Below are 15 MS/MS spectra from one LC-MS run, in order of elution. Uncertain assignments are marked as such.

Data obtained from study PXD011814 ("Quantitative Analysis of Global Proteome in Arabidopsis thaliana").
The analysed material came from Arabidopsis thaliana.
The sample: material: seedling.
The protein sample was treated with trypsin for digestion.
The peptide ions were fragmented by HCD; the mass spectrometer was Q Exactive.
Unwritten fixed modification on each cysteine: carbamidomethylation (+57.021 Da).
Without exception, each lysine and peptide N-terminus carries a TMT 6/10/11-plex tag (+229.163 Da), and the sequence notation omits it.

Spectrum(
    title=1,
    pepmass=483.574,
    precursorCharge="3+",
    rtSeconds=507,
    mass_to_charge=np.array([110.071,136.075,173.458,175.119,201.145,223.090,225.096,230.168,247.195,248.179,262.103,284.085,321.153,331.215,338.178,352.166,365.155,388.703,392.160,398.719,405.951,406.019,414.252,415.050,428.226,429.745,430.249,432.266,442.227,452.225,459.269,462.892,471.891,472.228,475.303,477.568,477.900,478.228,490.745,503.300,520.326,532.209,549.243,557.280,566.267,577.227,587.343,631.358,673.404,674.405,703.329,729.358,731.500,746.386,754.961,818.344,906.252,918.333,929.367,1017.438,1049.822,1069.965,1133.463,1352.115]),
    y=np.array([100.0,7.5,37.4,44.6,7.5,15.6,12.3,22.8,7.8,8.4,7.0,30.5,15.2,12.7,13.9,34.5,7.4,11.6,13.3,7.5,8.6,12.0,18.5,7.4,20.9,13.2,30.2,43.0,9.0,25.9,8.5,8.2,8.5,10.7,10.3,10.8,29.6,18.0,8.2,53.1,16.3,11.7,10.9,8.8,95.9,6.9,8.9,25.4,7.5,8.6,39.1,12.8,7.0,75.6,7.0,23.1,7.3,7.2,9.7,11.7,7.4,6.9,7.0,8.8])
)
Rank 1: TTAQDHNNYR (0.99)
Chemical formula: C57[13C]4H94N19[15N]O21; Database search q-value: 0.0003
Peak annotations:
imm(H) 110.071
imm(Y) 136.075
y1 175.119
cleaved tag 230.168
y2-NH3 321.153
b1 331.215
y2 338.178
y5++ 352.166
b2-H2O 414.252
b2 432.266
b6++ 442.227
y3 452.225
a3 475.303
precursor-H2O+++ 477.568
precursor-NH3+++ 477.900
b3 503.300
y4-NH3 549.243
y4 566.267
b4 631.358
y5 703.329
b5-NH3 729.358
b5 746.386
y6 818.344
y8 1017.438

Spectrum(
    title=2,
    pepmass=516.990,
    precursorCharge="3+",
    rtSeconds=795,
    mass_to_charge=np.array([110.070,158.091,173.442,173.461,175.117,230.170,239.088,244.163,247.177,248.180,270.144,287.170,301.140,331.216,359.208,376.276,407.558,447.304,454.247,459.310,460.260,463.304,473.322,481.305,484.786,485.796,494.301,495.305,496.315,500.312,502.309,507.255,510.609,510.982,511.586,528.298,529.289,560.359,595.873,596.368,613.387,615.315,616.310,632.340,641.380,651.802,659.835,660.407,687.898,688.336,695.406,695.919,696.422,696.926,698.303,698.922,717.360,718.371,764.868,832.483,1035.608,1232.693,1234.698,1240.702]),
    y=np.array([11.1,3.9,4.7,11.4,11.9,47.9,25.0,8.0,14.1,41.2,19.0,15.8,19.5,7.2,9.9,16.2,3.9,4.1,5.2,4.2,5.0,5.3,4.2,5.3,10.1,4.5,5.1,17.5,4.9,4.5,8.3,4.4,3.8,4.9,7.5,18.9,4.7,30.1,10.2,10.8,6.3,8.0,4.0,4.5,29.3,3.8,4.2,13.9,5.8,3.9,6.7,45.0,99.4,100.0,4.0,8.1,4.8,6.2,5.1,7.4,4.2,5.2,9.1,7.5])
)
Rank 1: ETTAKPSK (0.90)
Chemical formula: C60[13C]12H124N13[15N]3O20; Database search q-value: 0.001
Peak annotations:
cleaved tag 230.170
a1 331.216
b1 359.208
y1 376.276
y4++ 459.310
b2 460.260
y2 463.304
b5++ 495.305
precursor-H2O+++ 510.982
y3 560.359
y7++ 595.873
b4 632.340

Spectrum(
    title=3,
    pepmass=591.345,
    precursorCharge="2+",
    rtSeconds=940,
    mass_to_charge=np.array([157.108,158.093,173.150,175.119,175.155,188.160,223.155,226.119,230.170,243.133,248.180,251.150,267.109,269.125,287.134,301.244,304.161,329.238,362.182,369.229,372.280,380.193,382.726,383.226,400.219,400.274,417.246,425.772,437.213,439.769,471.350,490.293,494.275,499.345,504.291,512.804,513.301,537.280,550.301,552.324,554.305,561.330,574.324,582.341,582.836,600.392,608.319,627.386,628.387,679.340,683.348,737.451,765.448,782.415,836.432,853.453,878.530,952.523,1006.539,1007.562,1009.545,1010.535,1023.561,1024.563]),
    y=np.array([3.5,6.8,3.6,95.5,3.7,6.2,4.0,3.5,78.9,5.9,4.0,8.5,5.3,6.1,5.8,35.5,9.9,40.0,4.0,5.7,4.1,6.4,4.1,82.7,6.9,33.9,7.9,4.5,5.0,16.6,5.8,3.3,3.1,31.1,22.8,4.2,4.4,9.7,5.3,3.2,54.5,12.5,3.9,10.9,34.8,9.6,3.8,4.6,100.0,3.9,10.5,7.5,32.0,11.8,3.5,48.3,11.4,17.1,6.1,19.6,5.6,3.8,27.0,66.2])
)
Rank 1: VAVEHLER (0.99)
Chemical formula: C49[13C]4H89N14[15N]O15; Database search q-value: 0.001
Peak annotations:
y1-H2O 157.108
y1-NH3 158.093
y1 175.119
internal-HL-CO 223.155
cleaved tag 230.170
internal-LE 243.133
internal-HL 251.150
internal-EH 267.109
y2-NH3 287.134
a1 301.244
y2 304.161
b1 329.238
internal-EHL-H2O 362.182
a2 372.280
internal-EHL 380.193
b5++ 383.226
y3-NH3 400.219
b2 400.274
y3 417.246
internal-AVEH 437.213
b6++ 439.769
a3 471.350
b3 499.345
b7++ 504.291
y4-NH3 537.280
y4 554.305
precursor-H2O++ 582.341
precursor-NH3++ 582.836
a4 600.392
b4 628.387
y5 683.348
a5 737.451
b5 765.448
y6 782.415
y7-NH3 836.432
y7 853.453
b6 878.530

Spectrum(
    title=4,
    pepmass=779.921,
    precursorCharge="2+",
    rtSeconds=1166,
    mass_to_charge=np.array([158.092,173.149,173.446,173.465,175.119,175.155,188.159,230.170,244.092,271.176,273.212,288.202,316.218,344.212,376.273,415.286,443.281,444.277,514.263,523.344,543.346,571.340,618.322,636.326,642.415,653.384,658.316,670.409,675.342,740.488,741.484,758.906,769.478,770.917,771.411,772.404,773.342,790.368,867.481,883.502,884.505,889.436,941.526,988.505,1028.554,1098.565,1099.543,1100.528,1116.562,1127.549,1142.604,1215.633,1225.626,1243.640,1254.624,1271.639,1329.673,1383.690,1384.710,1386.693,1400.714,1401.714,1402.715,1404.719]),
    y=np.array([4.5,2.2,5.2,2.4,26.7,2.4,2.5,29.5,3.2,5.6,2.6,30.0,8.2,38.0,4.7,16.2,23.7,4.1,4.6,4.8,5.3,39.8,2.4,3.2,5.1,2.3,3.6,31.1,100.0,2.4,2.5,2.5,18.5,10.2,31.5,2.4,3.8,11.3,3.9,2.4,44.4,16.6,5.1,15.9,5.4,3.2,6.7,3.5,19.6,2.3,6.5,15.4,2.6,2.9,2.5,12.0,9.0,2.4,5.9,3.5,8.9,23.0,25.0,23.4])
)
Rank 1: NVQVVDGSNELR (0.99)
Chemical formula: C62[13C]4H112N19[15N]O23; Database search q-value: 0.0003
Peak annotations:
y1-NH3 158.092
y1 175.119
cleaved tag 230.170
internal-NE 244.092
y2-NH3 271.176
y2 288.202
a1 316.218
b1 344.212
a2 415.286
b2 443.281
y4-NH3 514.263
a3 543.346
b3 571.340
y5 618.322
a4 642.415
b4-NH3 653.384
y6-NH3 658.316
b4 670.409
y6 675.342
a5 741.484
b5 769.478
precursor-H2O++ 770.917
precursor-NH3++ 771.411
y7-NH3 773.342
y7 790.368
b6-NH3 867.481
b6 884.505
y8 889.436
b7 941.526
y9 988.505
b8 1028.554
y10-NH3 1099.543
y10 1116.562
b9 1142.604
y11 1215.633
a10 1243.640
b10-NH3 1254.624
b10 1271.639

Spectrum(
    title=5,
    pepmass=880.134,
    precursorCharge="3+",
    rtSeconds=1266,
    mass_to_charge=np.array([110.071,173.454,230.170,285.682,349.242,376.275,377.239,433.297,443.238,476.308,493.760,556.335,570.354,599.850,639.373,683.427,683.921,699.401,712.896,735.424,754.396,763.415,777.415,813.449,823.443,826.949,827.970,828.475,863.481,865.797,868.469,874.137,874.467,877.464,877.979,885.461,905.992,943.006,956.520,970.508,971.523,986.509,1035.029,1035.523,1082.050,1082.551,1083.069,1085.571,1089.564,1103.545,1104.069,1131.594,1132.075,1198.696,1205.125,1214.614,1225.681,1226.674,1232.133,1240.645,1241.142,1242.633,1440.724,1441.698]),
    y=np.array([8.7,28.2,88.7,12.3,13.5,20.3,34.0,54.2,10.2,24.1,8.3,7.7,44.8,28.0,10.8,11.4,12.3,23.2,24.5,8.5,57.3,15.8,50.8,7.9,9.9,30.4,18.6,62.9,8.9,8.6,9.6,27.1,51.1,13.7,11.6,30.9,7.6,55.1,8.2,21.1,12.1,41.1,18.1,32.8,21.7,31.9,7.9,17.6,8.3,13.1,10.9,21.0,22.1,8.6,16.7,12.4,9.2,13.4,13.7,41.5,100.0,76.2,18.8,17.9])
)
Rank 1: FVYDKSPEEVTGEEHGK (0.99)
Chemical formula: C110[13C]12H187N24[15N]3O37; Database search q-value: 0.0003
Peak annotations:
imm(H) 110.071
cleaved tag 230.170
y3++ 285.682
a1 349.242
y1 376.275
b1 377.239
y2 433.297
y6++ 443.238
b2 476.308
y7++ 493.760
b5++ 556.335
y3 570.354
b6++ 599.850
b3 639.373
y4 699.401
b8++ 712.896
internal-VYDK 735.424
b4 754.396
b9++ 777.415
b10++ 826.949
b11-H2O++ 868.469
precursor-H2O+++ 874.137
precursor-NH3+++ 874.467
b11++ 877.464
y6 885.461
b12++ 905.992
y13++ 943.006
b13++ 970.508
y7 986.509
b14++ 1035.029
b14++ iso1 1035.523
y15++ 1082.050
y15++ iso1 1082.551
y8 1085.571
b15++ 1103.545
y16++ 1131.594
b16++ 1132.075
b6 1198.696
y9 1214.614
y11 1440.724

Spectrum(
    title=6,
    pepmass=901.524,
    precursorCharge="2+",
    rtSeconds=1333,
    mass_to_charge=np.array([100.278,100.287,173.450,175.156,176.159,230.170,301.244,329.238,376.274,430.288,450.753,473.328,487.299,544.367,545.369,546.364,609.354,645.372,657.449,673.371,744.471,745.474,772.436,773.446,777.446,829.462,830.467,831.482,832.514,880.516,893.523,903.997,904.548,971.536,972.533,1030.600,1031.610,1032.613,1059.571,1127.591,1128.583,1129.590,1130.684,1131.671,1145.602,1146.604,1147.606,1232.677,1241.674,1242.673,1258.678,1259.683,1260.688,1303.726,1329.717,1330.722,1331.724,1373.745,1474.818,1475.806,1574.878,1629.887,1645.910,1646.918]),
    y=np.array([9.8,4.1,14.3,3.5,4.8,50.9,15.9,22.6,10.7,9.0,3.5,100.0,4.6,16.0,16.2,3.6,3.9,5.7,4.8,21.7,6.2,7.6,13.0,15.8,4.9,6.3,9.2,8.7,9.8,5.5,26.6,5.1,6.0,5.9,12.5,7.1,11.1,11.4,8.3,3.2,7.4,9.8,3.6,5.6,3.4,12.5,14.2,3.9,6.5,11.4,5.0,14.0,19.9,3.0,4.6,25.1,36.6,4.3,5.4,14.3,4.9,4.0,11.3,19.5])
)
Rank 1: VTGGEVGAASSLAPK (0.99)
Chemical formula: C73[13C]8H138N18[15N]2O25; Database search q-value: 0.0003
Peak annotations:
cleaved tag 230.170
a1 301.244
b1 329.238
y1 376.274
b2 430.288
y2 473.328
b3 487.299
y3 544.367
a5 645.372
y4 657.449
b5 673.371
y5 744.471
b6 772.436
b7 829.462
b9 971.536
y9 1030.600
b11-H2O 1127.591
b11 1145.602
y11-NH3 1241.674
b12 1258.678
b13 1329.717

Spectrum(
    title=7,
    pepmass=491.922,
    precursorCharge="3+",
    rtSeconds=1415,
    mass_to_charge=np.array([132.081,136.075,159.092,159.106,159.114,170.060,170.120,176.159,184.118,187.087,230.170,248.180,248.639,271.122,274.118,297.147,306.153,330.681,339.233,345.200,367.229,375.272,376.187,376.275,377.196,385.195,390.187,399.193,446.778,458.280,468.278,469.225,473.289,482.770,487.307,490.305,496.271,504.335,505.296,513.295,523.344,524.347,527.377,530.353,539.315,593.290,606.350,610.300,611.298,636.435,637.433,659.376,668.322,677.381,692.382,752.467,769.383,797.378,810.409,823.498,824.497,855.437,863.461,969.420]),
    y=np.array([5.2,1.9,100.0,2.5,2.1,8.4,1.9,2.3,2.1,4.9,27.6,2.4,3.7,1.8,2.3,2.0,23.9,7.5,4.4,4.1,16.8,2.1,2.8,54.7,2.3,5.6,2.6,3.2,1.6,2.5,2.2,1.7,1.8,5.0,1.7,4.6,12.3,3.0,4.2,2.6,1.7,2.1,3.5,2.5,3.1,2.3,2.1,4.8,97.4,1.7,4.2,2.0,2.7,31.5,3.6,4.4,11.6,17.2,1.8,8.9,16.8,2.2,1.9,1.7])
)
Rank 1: HEDWWDK (0.95)
Chemical formula: C63[13C]8H98N14[15N]2O18; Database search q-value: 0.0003
Peak annotations:
imm(W) 159.092
b1++ 184.118
cleaved tag 230.170
b2++ 248.639
b3-H2O++ 297.147
b3++ 306.153
y3-NH3++ 330.681
a1 339.233
b1 367.229
y1 376.275
b4-H2O++ 390.187
b4++ 399.193
a2 468.278
y2-H2O 473.289
b2 496.271
b3-H2O 593.290
b3 611.298
y3-H2O 659.376
y3 677.381
a4 769.383
b4 797.378
y4 863.461

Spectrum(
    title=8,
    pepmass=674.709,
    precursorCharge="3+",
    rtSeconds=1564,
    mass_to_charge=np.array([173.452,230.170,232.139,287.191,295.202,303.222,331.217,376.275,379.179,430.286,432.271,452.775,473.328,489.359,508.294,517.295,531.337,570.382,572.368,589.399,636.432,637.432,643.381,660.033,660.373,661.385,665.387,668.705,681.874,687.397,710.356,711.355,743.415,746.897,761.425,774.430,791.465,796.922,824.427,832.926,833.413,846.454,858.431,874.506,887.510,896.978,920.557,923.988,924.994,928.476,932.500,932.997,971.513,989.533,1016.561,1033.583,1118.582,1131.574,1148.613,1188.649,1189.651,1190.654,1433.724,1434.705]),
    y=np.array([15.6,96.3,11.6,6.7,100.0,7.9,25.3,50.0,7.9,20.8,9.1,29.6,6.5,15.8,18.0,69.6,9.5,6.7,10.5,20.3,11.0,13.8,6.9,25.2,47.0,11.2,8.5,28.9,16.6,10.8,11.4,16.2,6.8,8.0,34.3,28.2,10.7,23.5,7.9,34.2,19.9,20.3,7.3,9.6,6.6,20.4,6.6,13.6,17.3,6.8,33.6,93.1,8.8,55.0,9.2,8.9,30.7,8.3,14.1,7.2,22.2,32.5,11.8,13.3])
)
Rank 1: TVTETIDEISDGRK (0.99)
Chemical formula: C80[13C]8H150N20[15N]2O31; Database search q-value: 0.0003
Peak annotations:
cleaved tag 230.170
y3++ 295.202
a1 303.222
b1 331.217
y1 376.275
b2 430.286
y6++ 452.775
y7-H2O++ 508.294
y7++ 517.295
b3 531.337
y3-NH3 572.368
y3 589.399
b4 660.373
precursor-H2O+++ 668.705
y10++ 681.874
y4-NH3 687.397
b5-H2O 743.415
b5 761.425
y5-NH3 774.430
y5 791.465
y12++ 796.922
y13++ 846.454
b6 874.506
y6-NH3 887.510
b7-H2O 971.513
b7 989.533
y7-NH3 1016.561
y7 1033.583
b8 1118.582
y8-NH3 1131.574
y8 1148.613
b11 1433.724

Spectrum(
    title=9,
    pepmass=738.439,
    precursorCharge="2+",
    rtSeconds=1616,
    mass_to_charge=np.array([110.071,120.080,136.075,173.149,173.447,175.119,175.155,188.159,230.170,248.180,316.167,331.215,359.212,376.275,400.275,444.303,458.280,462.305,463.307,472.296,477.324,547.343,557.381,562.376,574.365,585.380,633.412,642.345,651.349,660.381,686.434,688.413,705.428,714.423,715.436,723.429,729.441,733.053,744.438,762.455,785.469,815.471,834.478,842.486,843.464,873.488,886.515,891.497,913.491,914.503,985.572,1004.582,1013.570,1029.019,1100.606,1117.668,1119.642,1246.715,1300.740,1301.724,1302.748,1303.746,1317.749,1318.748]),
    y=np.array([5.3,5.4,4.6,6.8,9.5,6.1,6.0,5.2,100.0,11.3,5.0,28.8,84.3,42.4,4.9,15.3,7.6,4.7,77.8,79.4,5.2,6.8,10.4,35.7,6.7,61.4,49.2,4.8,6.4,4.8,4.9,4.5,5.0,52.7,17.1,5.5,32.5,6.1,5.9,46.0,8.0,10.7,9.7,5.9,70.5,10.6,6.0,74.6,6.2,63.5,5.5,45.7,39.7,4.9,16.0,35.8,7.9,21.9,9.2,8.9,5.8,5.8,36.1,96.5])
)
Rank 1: ELIEEAVSK (0.99)
Chemical formula: C60[13C]8H116N12[15N]2O21; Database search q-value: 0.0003
Peak annotations:
cleaved tag 230.170
a1 331.215
b1 359.212
y1 376.275
a2 444.303
y2 463.307
b2 472.296
a3 557.381
y3 562.376
b3 585.380
y4 633.412
b4 714.423
y5-H2O 744.438
y5 762.455
a5 815.471
b5 843.464
y6-H2O 873.488
y6 891.497
b6 914.503
a7 985.572
y7 1004.582
b7 1013.570
b8 1100.606
y8 1117.668

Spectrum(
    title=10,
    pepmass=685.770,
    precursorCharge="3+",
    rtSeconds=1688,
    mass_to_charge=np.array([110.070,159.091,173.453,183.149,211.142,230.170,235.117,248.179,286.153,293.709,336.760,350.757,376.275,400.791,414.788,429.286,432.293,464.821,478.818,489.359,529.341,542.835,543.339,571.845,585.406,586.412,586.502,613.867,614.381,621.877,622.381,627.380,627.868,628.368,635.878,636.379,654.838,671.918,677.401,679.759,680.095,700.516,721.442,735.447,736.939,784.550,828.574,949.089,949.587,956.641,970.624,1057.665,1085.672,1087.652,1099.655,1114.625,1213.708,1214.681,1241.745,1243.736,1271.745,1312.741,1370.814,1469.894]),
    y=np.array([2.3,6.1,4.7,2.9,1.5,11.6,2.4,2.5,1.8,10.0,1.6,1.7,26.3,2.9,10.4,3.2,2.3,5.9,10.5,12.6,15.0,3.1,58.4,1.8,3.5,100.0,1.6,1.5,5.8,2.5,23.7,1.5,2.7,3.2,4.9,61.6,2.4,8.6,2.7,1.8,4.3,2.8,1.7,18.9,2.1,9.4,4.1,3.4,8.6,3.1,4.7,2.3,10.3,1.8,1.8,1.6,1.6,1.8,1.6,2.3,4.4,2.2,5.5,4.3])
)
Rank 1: KLQQEWVVPLK (0.99)
Chemical formula: C89[13C]12H166N19[15N]3O22; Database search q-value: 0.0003
Peak annotations:
imm(W) 159.091
internal-PL-CO 183.149
internal-PL 211.142
cleaved tag 230.170
internal-WV 286.153
y3++ 293.709
b2++ 350.757
y1 376.275
b3++ 414.788
b4++ 478.818
y2 489.359
b5++ 543.339
y3 586.412
b6-H2O++ 627.380
b6-NH3++ 627.868
b6-NH3++ iso1 628.368
b6++ 636.379
b7-NH3++ 677.401
precursor-H2O+++ 679.759
precursor-NH3+++ 680.095
b2 700.516
b8++ 735.447
y5 784.550
b3 828.574
y6 970.624
b5 1085.672
b6 1271.745
b7 1370.814
b8 1469.894

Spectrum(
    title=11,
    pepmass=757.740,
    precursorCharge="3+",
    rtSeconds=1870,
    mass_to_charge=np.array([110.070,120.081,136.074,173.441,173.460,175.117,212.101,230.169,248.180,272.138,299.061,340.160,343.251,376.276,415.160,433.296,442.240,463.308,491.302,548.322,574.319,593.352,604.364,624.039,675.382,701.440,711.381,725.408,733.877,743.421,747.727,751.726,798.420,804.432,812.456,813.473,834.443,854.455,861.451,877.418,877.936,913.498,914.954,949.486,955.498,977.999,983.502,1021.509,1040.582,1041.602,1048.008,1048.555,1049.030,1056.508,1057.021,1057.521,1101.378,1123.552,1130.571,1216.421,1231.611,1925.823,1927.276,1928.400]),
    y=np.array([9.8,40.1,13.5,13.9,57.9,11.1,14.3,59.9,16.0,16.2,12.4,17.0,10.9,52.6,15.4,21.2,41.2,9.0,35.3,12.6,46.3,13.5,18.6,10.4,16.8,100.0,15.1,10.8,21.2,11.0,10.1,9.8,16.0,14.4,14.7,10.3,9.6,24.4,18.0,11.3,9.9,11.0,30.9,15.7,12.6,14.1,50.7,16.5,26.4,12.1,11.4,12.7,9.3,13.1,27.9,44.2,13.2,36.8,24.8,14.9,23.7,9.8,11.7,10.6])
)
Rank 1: IYSFGGEFTPNQPIDK (0.99)
Chemical formula: C100[13C]8H161N21[15N]2O30; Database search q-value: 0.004
Peak annotations:
imm(F) 120.081
imm(Y) 136.074
cleaved tag 230.169
internal-PNQ 340.160
b1 343.251
y1 376.276
y2 491.302
b3 593.352
y4 701.440
precursor-H2O+++ 751.726
y5-NH3 812.456
b6 854.455
b7 983.502
y7 1040.582
b8 1130.571
b9 1231.611

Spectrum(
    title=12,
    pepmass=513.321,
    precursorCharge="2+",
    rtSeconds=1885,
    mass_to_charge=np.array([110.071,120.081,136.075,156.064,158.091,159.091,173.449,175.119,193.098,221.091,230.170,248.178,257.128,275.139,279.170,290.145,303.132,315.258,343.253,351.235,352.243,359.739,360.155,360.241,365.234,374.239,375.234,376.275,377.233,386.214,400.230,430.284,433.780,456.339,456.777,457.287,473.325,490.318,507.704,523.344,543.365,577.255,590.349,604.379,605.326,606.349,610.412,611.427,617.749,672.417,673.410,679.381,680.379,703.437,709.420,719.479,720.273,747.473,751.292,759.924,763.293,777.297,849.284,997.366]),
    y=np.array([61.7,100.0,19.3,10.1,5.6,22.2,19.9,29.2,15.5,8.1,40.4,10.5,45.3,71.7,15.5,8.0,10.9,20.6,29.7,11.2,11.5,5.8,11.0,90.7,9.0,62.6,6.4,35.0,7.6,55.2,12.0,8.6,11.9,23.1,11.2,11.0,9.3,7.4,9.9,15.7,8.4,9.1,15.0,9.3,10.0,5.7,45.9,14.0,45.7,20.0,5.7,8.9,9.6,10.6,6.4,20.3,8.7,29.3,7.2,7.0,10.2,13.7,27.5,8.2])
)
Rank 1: LIGPHFL (0.75)
Peak annotations:
imm(H) 110.071
imm(F) 120.081
cleaved tag 230.170
y2 279.170
a1 315.258
b1 343.253
b5-H2O++ 365.234
b5++ 374.239
b2 456.339
b4 610.412
a5 719.479
b5 747.473

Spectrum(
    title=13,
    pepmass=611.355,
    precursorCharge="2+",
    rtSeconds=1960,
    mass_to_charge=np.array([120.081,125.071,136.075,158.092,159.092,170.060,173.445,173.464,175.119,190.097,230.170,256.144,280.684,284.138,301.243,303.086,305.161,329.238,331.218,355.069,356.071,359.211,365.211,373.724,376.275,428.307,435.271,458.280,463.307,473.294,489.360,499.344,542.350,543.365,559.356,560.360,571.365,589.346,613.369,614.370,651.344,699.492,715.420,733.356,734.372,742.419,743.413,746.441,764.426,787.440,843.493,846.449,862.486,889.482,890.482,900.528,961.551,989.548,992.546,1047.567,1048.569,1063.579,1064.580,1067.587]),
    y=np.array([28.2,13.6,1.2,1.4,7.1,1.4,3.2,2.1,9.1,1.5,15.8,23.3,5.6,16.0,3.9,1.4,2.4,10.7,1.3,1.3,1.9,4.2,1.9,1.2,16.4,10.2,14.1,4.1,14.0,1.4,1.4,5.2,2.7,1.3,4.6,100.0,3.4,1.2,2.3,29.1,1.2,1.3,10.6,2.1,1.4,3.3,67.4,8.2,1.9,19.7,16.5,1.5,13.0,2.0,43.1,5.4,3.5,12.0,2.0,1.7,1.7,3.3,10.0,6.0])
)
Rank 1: EVLTDLFR (0.98)
Chemical formula: C53[13C]4H93N12[15N]O16; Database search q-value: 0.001
Peak annotations:
imm(F) 120.081
y1-NH3 158.092
y1 175.119
cleaved tag 230.170
y2-NH3 305.161
a1 331.218
b1 359.211
y3 435.271
b2 458.280
a3 543.365
b3 571.365
y5 651.344
y6 764.426
b5 787.440
b6 900.528

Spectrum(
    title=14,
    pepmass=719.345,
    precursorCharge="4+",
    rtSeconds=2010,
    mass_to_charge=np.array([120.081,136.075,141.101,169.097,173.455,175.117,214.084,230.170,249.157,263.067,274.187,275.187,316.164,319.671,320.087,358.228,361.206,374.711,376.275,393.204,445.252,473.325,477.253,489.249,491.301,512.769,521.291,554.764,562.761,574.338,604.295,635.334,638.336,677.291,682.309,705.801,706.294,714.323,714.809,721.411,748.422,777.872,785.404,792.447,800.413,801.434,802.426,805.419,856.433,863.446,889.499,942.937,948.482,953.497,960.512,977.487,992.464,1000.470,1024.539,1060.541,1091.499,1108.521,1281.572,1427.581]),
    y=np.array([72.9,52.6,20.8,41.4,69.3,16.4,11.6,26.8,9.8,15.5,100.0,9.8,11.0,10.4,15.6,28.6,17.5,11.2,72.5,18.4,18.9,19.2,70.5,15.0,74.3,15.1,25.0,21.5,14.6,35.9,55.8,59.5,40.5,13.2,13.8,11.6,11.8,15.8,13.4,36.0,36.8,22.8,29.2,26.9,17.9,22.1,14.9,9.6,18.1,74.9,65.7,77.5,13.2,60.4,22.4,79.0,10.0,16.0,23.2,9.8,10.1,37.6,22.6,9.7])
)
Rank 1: QYNLDNMM[+15.9949]DGFYIAPAFM[+15.9949]DK (0.95)
Chemical formula: C123[13C]8H194N26[15N]2O38S3; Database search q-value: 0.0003
Peak annotations:
imm(F) 120.081
imm(Y) 136.075
internal-AP-CO 141.101
internal-AP 169.097
cleaved tag 230.170
internal-M[+15.9949]D 263.067
internal-PAF 316.164
y3++ 319.671
b1 358.228
y4-CH4SO++ 361.206
y1 376.275
y4++ 393.204
y6-CH4SO++ 445.252
y6++ 477.253
y2 491.301
y7++ 512.769
b2 521.291
y3-CH4SO 574.338
b3 635.334
y3 638.336
y4-CH4SO 721.411
b4 748.422
y4 785.404
y5-CH4SO 792.447
y5 856.433
b5 863.446
y6-CH4SO 889.499
y6 953.497
b6 977.487
y7 1024.539
b7-NH3 1091.499
b7 1108.521

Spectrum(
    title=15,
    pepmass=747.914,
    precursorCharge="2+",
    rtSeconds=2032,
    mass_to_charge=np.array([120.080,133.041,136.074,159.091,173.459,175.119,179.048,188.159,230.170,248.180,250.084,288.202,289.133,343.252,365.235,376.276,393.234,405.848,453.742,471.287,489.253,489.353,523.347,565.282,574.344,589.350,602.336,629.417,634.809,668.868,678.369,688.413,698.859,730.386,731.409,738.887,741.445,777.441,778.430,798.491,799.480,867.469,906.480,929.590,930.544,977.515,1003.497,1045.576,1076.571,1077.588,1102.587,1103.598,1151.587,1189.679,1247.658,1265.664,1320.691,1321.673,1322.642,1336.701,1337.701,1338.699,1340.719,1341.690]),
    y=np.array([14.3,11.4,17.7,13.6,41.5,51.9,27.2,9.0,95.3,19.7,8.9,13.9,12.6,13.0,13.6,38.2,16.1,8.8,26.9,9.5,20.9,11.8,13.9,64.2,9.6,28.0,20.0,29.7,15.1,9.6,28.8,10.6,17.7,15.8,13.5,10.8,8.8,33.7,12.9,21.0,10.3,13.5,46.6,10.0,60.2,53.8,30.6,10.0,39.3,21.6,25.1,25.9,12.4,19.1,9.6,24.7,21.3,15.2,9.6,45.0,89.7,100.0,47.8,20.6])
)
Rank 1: YGDLVEAVIMR (0.99)
Chemical formula: C64[13C]4H112N15[15N]O19S; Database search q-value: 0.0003
Peak annotations:
imm(Y) 136.074
y1 175.119
cleaved tag 230.170
y2-NH3 289.133
a1 365.235
b1 393.234
b3 565.282
y5 589.350
b4 678.369
b5 777.441
b6 906.480
y8 930.544
b7 977.515
y9 1045.576
b8 1076.571
y10 1102.587
y10 iso1 1103.598
b9 1189.679
b10 1320.691